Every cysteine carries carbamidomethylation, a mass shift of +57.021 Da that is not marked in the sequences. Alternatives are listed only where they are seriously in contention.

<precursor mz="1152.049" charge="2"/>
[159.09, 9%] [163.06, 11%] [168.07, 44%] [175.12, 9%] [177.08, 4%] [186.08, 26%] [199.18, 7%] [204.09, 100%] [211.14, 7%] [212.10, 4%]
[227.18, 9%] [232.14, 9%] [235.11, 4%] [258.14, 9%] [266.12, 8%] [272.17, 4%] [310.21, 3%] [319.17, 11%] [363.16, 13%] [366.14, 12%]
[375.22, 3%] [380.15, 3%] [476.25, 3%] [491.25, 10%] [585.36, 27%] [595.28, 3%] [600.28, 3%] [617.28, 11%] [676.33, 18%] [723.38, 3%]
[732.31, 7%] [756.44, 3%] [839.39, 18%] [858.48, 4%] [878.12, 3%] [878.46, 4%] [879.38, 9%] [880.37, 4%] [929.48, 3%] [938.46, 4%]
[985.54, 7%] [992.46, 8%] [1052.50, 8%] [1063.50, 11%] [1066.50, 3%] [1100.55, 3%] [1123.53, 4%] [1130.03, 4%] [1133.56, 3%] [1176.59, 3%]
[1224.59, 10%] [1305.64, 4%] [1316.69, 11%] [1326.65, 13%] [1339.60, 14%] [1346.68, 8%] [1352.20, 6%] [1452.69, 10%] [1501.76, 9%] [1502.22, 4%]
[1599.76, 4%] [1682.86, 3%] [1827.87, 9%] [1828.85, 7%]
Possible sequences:
1. YAQLGGNFLDTANVYGQGASEK (0.99)
Molecular formula: C101H151N27O35; Calculated mass: 2302.0866 Da; Intensity explained: 21%; Bonds covered: 13 of 21; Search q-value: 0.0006; Precursor neutral mass: 2302.083 Da
Fragment matches:
235.11  b2
258.14  y2-H2O
363.16  b3
476.25  b4
491.25  y5
676.33  y7
839.39  y8
938.46  y9
1052.50  y10
1123.53  y11
1224.59  y12
1339.60  y13
1452.69  y14
1599.76  y15

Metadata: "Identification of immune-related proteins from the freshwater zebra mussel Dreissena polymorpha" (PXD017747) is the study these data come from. The sample was prepared from Dreissena polymorpha. Proteins were proteolysed with trypsin. Instrument used: Q Exactive HF.